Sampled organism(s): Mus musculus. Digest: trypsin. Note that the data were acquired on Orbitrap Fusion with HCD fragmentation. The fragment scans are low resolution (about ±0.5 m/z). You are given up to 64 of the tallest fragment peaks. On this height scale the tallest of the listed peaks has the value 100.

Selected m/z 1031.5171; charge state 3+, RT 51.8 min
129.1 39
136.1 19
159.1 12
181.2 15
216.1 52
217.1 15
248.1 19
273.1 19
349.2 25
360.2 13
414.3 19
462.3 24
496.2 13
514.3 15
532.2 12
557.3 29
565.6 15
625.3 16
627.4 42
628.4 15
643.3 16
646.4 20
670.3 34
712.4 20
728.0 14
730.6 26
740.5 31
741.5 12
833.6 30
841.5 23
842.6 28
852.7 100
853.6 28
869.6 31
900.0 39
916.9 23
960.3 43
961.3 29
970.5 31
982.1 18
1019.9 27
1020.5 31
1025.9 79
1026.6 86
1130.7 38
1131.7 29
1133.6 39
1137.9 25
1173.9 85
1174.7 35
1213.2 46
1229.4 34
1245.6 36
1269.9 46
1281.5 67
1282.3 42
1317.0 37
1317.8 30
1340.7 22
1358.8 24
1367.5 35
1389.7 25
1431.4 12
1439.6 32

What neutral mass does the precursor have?
The expression (m/z − 1.00728) × 3 evaluates to 3091.529 Da.

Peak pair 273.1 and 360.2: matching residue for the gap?
The peaks are 87.1 apart, matching serine (S) with residue mass 87.0.

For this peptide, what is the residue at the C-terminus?
The residue is lysine (K).

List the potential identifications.
SQGSTASQGSQNKQPFTIDNFEIGRPLGK, probability 0.99

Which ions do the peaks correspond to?
m/z 129.1: y1-H2O
m/z 159.1: y3(2+)
m/z 216.1: b2
m/z 273.1: b3
m/z 360.2: b4
m/z 414.3: y4
m/z 514.3: b6-H2O
m/z 532.2: b6
m/z 627.4: y6
m/z 628.4: y6 13C
m/z 730.6: y13(2+)
m/z 740.5: y7
m/z 741.5: y7 13C
m/z 852.7: y15(2+)
m/z 869.6: y8
m/z 916.9: y16(2+)
m/z 982.1: b19(2+)
m/z 1025.9: precursor-H2O(3+)
m/z 1130.7: y10
m/z 1131.7: y10 13C
m/z 1133.6: b12
m/z 1173.9: y21(2+)
m/z 1245.6: y11
m/z 1281.5: y23(2+)
m/z 1317.0: y24(2+)
m/z 1358.8: y12
m/z 1367.5: y25(2+)
m/z 1389.7: b14
m/z 1439.6: y27(2+)

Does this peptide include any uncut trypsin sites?
1 missed, following K13.

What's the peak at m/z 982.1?
m/z 982.1 is identified as b19(2+), representing the first 19 residues (SQGSTASQGSQNKQPFTID), charge 2+.